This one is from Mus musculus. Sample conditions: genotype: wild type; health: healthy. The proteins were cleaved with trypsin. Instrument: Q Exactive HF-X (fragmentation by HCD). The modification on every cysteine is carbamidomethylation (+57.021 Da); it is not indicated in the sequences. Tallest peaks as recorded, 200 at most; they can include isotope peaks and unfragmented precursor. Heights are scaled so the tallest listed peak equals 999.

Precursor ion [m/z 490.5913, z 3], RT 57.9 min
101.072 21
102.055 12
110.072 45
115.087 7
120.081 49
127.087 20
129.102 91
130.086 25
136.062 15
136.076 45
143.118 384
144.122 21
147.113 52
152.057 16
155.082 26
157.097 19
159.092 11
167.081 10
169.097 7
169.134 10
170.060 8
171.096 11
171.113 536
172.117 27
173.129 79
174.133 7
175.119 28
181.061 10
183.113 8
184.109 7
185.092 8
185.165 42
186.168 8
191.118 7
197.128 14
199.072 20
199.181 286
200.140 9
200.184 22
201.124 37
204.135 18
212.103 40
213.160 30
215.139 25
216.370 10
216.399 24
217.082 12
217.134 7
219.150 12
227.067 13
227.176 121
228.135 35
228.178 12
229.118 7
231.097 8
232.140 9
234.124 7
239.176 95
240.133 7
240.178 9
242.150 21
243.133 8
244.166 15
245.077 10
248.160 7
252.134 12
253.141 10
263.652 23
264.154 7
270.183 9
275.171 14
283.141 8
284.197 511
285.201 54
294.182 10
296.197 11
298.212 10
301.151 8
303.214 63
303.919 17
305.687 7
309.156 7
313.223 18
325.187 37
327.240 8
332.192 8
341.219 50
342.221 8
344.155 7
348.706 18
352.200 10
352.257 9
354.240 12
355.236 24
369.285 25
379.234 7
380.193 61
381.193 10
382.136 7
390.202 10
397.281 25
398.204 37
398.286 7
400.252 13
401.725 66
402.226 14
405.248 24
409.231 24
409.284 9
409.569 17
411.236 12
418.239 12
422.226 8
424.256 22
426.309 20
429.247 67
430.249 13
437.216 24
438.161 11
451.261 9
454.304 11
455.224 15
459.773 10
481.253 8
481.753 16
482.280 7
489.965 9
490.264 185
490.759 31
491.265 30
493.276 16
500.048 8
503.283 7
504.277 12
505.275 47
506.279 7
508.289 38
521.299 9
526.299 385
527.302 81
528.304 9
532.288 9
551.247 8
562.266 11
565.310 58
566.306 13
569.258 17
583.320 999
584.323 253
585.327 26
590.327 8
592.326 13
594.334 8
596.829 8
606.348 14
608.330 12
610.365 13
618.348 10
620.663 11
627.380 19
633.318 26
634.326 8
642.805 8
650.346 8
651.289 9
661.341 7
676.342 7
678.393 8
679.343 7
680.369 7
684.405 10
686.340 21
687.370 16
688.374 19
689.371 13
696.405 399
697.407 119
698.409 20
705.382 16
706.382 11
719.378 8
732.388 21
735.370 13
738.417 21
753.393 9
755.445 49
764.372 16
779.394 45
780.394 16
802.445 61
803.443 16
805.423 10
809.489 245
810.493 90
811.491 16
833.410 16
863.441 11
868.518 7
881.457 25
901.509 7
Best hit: EDPNLVPSISN[Deamidated]KR, 60%; alternatively other, 40%
Neutral mass: 1468.752 Da
Identified fragments:
y1 175.119
y2 303.214
y3 418.239
y4 505.275
y4++ 253.141
y6 705.382
y7 802.445
y7++ 401.725
y8 901.509
y8++ 451.261
b2 245.077
b5 569.258
y6-H2O 687.370
b2-H2O 227.067
b4-H2O 438.161
b5-H2O 551.247
b6-NH3 651.289
a1 102.055
a2 217.082
y7++ isotope 402.226
y4 isotope 506.279
y6 isotope 706.382
y7 isotope 803.443